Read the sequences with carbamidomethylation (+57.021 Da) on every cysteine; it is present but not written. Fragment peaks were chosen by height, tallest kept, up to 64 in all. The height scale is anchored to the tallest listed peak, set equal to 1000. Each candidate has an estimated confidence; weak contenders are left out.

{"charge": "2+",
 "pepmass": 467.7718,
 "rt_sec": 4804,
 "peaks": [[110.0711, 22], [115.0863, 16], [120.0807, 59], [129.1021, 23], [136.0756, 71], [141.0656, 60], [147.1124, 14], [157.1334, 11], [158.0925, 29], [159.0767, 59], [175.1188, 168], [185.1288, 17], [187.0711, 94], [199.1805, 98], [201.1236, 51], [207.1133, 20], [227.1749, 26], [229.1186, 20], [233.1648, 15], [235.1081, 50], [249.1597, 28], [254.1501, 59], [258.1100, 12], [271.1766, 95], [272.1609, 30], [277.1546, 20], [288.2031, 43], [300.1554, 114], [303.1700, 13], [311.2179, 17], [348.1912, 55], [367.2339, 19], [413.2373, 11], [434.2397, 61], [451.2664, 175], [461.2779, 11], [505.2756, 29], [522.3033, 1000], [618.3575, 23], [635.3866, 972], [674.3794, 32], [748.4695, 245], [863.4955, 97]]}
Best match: ADIIAYLR (prob. 0.99)
Explained intensity: 91%
Backbone bonds with an ion: 7 of 7
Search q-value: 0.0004
Measured neutral mass: 933.529 Da
Residues whose order the peaks leave open: none
Peak identities:
ion	m/z
imm(Y)	136.08
internal-IA-CO	157.13
y(1)-NH3	158.09
a(2)	159.08
y(1)	175.12
internal-IA	185.13
b(2)	187.07
internal-II-CO	199.18
internal-DI-CO	201.12
internal-AY-CO	207.11
internal-II	227.17
internal-DI	229.12
internal-AY	235.11
internal-YL-CO	249.16
y(2)-NH3	271.18
a(3)	272.16
internal-YL	277.15
y(2)	288.20
b(3)	300.16
internal-IAY	348.19
b(4)	413.24
y(3)-NH3	434.24
y(3)	451.27
internal-IIAY	461.28
y(4)-NH3	505.28
y(4)	522.30
y(5)-NH3	618.36
y(5)	635.39
y(6)	748.47
y(7)	863.50

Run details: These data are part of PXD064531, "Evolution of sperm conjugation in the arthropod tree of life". Conditions of this sample: organism: Cuerna striata; material: spermatostyles (pooled from several males); extract: SDS-PAGE gel slice, in-gel tryptic digest; fraction: gel slice 3. Proteins were subjected to digestion with trypsin. Mass spectrometer used: Orbitrap Fusion Lumos.